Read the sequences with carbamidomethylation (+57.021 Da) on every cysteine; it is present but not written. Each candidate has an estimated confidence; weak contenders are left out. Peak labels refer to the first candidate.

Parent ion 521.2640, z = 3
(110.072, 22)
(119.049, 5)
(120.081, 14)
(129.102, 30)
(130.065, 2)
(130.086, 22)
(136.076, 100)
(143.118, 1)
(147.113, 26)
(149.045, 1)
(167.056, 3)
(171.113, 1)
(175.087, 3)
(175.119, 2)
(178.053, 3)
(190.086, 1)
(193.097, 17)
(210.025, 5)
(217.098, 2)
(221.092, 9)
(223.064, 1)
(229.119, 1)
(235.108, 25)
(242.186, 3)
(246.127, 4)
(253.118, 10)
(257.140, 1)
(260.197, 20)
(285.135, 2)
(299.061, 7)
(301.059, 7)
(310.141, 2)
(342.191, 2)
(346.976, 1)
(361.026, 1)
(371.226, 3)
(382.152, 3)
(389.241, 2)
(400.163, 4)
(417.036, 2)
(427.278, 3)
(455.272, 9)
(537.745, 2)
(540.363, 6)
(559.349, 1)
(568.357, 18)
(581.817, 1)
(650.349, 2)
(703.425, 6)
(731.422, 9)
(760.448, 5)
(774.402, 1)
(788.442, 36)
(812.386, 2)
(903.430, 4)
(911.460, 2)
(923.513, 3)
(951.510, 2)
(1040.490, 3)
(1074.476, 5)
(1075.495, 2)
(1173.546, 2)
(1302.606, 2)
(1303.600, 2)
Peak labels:
y1-H2O: 129.102
y1: 147.113
a2: 235.108
imm(H): 110.072
y1-NH3: 130.086
y2: 260.197
imm(F): 120.081
b9: 1074.476
b3: 400.163
b3-H2O: 382.152
y2-H2O: 242.186
y3-H2O: 371.226
b9^2: 537.745
b10: 1173.546
y11^2: 650.349
y3: 389.241
b11 M+1: 1303.600
b11: 1302.606
y5: 559.349
y10^2: 581.817
Rank 1: DFHNDRAFAVELK, 99%
Modifications: none
Elemental formula: C70H104N20O21
Bond coverage: 7 of 12
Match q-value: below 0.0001
Observed mass: 1560.770 Da

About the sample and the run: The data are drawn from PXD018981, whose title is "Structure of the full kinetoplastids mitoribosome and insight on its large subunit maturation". Species listed for the study: Leishmania tarentolae and Trypanosoma cruzi cruzi. Proteins were subjected to digestion with trypsin. Tandem mass spectra were obtained on Q Exactive by means of HCD fragmentation.